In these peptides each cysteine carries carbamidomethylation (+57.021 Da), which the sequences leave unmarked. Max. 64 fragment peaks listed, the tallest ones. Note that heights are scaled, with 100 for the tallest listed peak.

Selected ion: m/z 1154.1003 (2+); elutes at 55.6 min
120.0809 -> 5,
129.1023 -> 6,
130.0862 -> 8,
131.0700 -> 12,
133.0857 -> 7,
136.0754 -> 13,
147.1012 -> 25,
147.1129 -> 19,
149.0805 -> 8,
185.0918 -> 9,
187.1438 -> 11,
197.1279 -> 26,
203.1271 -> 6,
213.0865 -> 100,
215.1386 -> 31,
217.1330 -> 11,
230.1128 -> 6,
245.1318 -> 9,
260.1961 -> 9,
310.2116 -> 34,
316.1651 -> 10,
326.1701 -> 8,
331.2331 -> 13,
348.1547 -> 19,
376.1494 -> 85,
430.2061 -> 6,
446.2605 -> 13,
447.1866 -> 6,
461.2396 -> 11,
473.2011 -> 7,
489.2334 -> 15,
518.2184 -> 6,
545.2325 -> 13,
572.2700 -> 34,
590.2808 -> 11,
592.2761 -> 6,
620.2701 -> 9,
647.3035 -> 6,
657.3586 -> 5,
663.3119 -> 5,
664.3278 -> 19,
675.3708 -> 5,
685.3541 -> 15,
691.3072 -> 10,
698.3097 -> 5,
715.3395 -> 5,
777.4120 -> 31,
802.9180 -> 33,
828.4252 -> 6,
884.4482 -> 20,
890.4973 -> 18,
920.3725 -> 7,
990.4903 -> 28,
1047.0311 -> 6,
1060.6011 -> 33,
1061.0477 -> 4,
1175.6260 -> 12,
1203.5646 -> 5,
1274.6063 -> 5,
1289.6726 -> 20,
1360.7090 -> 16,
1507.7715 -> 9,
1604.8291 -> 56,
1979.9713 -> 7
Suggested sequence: LTIPDYPFANDGLILW[Dioxidation]DAIK (prob. 90%)
Mods: dioxidation on W16 | Formula: C109H163N23O32 | Theoretical neutral mass: 2306.1834 Da | Error: +1.1 ppm | Cleavages seen: 16 of 19 | Measured neutral mass: 2306.186 Da
Peaks accounted for:
- 213.0865: internal-PD
- 376.1494: internal-PDY
- 1604.8291: y14
- 310.2116: b3-H2O
- 802.9180: y14++
- 1060.6011: y9
- 215.1386: b2
- 777.4120: y6
- 990.4903: y17++
- 197.1279: b2-H2O
- 1289.6726: y11
- 884.4482: y15++
- 147.1129: y1
- 664.3278: y5
- 890.4973: y7
- 1360.7090: y12
- 685.3541: b6-H2O
- 489.2334: internal-IPDY
- 331.2331: y3
- 545.2325: internal-PFAND
- 136.0754: immonium Y
- 446.2605: y4
- 1175.6260: y10
- 187.1438: a2
- 316.1651: internal-PFA
- 691.3072: internal-PDYPFA
- 260.1961: y2
- 1507.7715: y13
- 620.2701: internal-PDYPF
- 185.0918: internal-PD-CO
- 326.1701: internal-IPD
- 130.0862: y1-NH3
- 1979.9713: y17
- 473.2011: internal-PDYP
- 129.1023: y1-H2O
- 647.3035: y5-NH3
- 430.2061: internal-PFAN
- 447.1866: internal-LW[Dioxidation]D
- 1047.0311: y18++
- 120.0809: immonium F

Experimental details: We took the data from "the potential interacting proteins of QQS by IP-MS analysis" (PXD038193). The sample originates from Arabidopsis thaliana. The sample: material: anthers; time: flower stage 12-15; genotype: QQS overexpression (35S:QQS-Flag); extract: anti-FLAG immunoprecipitation. The digestion used trypsin. Measured on LTQ (HCD).